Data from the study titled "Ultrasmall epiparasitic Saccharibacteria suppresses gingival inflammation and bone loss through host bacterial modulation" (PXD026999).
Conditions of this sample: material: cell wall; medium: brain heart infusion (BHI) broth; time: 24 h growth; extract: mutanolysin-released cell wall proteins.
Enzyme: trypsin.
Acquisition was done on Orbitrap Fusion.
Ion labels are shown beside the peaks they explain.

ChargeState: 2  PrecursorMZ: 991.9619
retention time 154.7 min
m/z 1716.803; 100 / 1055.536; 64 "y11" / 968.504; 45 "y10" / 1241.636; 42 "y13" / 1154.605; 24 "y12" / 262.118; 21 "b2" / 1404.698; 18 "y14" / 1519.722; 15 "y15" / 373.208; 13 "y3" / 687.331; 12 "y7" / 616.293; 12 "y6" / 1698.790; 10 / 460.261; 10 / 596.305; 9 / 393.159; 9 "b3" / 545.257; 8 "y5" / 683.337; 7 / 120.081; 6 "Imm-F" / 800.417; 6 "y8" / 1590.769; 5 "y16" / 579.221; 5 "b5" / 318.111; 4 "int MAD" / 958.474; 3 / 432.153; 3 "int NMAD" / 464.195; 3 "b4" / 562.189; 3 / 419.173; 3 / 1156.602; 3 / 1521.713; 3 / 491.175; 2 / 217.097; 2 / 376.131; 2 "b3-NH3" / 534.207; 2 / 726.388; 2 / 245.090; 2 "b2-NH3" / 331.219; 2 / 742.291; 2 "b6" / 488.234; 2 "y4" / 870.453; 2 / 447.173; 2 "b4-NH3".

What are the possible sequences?
1. FNMADYSVSPALAAGDPEK (99%)

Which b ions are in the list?
b2, b3, b4, b5 and b6.